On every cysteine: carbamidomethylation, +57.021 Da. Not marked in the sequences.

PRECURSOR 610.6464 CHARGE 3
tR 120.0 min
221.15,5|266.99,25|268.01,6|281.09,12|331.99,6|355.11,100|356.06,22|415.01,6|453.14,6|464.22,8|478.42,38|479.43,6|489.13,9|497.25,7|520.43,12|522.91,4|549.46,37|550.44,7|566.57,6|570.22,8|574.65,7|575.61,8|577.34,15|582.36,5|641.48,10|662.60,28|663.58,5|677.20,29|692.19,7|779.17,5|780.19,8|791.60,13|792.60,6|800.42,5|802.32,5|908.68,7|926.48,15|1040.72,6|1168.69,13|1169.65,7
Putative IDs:
1) AGFGMLDSFLELAPYAK	good, 90%
Modifications: none; Theoretical neutral mass: 1828.9070 Da; Error: +5.7 ppm; Matched intensity: 50%; Protein match: Uracil phosphoribosyltransferase (upp, Q600B3); Taxon: Mesomycoplasma hyopneumoniae; Observed mass: 1828.917 Da
Ions assigned: {"y4": 478.42, "y5": 549.46, "y6": 662.60, "y6 2+": 331.99, "y7": 791.60, "y8 2+": 453.14, "y10 2+": 570.22, "b6": 577.34, "b9": 926.48, "b10 2+": 520.43, "b11": 1168.69, "b12 2+": 641.48, "b13 2+": 677.20, "b9-H2O": 908.68, "y4 13C": 479.43, "y5 13C": 550.44, "y6 13C": 663.58, "y7 13C": 792.60, "b11 13C": 1169.65}

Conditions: The study covers Mesomycoplasma hyopneumoniae 232 and Mycoplasma feriruminatoris. The sample: strain: 232; material: cells; medium: Hayflick medium without glucose with 0.5% sodium pyruvate; time: 48 h growth. Proteolytic enzyme: trypsin. Measured on LTQ Orbitrap Velos (CID). MS2 resolution: low (0.5 m/z tolerance).